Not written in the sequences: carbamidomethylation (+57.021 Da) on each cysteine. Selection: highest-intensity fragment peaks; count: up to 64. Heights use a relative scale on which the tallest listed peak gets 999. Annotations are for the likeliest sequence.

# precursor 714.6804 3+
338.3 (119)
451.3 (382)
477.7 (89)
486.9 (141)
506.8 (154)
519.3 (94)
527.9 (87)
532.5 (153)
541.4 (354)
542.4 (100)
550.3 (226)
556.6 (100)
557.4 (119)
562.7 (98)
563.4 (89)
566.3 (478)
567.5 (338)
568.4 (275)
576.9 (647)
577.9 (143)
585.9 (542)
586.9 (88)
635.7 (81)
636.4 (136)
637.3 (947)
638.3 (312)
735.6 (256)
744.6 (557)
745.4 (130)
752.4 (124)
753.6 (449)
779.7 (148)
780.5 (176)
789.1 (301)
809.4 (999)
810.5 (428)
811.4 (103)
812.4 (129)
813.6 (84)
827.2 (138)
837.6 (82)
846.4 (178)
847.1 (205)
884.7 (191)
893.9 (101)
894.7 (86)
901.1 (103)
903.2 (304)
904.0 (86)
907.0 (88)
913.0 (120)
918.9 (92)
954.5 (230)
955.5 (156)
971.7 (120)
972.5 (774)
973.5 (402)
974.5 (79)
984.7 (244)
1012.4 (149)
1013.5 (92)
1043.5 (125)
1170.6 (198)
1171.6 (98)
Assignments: y2 +YR at 338.3, y3 +L at 451.3, y4 +D at 566.3, y5 +A at 637.3, y7 +TA at 809.4, y8 +Y at 972.5, y8^2+ at 486.9, y9 +A at 1043.5, y18^2+ at 971.7, b10 at 1012.4, b10^2+ at 506.8, b11^2+ +S at 550.3, b12 +A at 1170.6, b12^2+ at 585.9, b15^2+ +YTA at 753.6, b16^2+ +A at 789.1, b17^2+ +D at 846.4, b18^2+ +L at 903.2, b19^2+ +Y at 984.7, y8-H2O at 954.5, b11-H2O^2+ at 541.4, b12-H2O^2+ at 576.9, b15-H2O^2+ at 744.6, b17-H2O^2+ at 837.6, y5 iso1 at 638.3, y7 iso1 at 810.5, y8-H2O iso1 at 955.5, y8 iso1 at 973.5, b10 iso1 at 1013.5, b12 iso1 at 1171.6
Best candidate: SLGVHGEFGQSAYTAADLYR (prob. 99%)
Modifications: none
Monoisotopic mass: 2141.0178 Da
Error: +0.7 ppm
Matched intensity: 70%
Backbone bonds with an ion: 10 of 19
Protein's organism: Bdellovibrio bacteriovorus
Order not fixed by the main ion series: S1-L2, G3-Q10, T14-A15

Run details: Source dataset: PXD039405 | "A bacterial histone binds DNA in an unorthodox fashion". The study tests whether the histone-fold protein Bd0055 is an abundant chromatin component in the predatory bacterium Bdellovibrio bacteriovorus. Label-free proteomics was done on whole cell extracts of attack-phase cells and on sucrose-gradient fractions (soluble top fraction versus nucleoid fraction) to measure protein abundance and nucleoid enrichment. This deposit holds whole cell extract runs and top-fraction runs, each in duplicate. Conditions of this sample: organism: Bdellovibrio bacteriovorus; material: cells; extract: sucrose gradient top fraction (soluble cytosolic proteins); method: LTQ Orbitrap Velos, CID, 120 min stepped gradient. The digesting enzyme was trypsin. For these spectra the fragmentation method was CID. Fragment m/z values are accurate only to about 0.5.